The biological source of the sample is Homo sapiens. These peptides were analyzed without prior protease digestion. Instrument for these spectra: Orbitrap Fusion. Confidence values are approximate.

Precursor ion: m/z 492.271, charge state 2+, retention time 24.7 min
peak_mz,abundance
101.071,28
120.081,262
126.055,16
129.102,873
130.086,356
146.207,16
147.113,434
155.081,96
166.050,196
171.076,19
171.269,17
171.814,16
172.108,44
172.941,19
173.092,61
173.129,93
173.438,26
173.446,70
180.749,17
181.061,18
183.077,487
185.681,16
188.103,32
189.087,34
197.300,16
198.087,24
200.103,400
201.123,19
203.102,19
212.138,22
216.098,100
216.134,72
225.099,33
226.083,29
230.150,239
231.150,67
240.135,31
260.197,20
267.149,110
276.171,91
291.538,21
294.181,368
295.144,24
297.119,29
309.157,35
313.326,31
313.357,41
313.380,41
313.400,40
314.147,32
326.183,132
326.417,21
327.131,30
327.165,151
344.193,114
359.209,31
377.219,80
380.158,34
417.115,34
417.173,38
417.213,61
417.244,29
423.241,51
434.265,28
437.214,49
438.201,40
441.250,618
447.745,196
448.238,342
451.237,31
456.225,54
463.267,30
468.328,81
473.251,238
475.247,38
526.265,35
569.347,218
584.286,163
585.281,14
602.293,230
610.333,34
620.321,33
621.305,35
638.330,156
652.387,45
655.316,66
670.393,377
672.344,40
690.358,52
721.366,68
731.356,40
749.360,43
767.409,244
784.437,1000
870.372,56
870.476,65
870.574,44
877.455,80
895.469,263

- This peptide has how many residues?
  It contains 8 residues.

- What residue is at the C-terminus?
  Residue: lysine (K).

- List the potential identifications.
  AQNTKFFK
Certainty: confident
Could also be: none found

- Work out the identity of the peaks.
  147.113 -> y1, 294.181 -> y2, 441.250 -> y3, 569.347 -> y4, 670.393 -> y5, 784.437 -> y6, 200.103 -> b2, 314.147 -> b3, 690.358 -> b6, 129.102 -> y1-H2O, 130.086 -> y1-NH3, 276.171 -> y2-H2O, 423.241 -> y3-H2O, 652.387 -> y5-H2O, 767.409 -> y6-NH3, 895.469 -> y7-NH3, 447.745 -> y7-H2O^2, 448.238 -> y7-NH3^2, 183.077 -> b2-NH3, 297.119 -> b3-NH3, 526.265 -> b5-NH3, 672.344 -> b6-H2O, 172.108 -> a2, 188.103 -> internal-NT-CO, 198.087 -> internal-NT-H2O, 212.138 -> internal-TK-H2O, 216.098 -> internal-NT, 230.150 -> internal-TK, 267.149 -> internal-FF-CO, 295.144 -> internal-FF, 326.183 -> internal-NTK-H2O, 344.193 -> internal-NTK, 359.209 -> internal-TKF-H2O, 377.219 -> internal-TKF, 101.071 -> Imm-Q, 120.081 -> Imm-F

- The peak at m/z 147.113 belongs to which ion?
  The signal at m/z 147.113 corresponds to y1, namely the last residue (K), charge 1+.

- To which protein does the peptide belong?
  Microfibrillar-associated protein 1 (MFAP1, P55081), residues 411 to 418.

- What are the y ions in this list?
  y1, y2, y3, y4, y5 and y6.

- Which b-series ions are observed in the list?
  b2, b3 and b6.